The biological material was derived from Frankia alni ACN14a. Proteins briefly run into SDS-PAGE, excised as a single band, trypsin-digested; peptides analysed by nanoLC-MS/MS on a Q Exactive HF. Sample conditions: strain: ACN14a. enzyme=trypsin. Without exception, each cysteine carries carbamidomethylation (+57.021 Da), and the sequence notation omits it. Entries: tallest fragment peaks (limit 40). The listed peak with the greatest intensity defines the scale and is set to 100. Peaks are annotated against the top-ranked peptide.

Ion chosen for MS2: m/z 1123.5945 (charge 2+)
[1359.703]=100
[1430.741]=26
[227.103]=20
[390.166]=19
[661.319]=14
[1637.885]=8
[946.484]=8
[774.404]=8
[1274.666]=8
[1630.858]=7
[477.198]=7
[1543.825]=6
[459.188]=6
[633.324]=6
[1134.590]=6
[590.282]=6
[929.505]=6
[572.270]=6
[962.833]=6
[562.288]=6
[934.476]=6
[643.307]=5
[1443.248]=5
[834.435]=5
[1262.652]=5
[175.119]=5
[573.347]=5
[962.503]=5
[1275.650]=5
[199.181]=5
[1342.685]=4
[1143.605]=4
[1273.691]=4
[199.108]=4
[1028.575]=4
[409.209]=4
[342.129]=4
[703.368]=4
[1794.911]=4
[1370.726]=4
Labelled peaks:
175.119 → y1
934.476 → y8
1134.590 → y10
1262.652 → y12
1359.703 → y13
1430.741 → y14
1543.825 → y15
1630.858 → y16
703.368 → b6
1342.685 → y13-NH3
199.181 → a2
199.108 → int(PE-CO)
227.103 → int(PE)
390.166 → int(PEY)
477.198 → int(PEYS)
590.282 → int(PEYSL)
661.319 → int(PEYSLA)
Peptide candidates:
1. LIPEYSLAPGASITWNGSTLR (strong, 90%)
Modifications: none; Chemical formula: C102H160N26O31; Calculated monoisotopic mass: 2245.1743 Da; Matched intensity: 66%; Backbone bonds with an ion: 8 of 20; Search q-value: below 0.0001; Protein: Camphor 5-monooxygenase (P450cam) (FRAAL3826, Q0RJ44); Location: 379-399; Protein's organism: Frankia alni; Order taken from the database: L1-Y5, G10-A11, S12-I13, T14-L20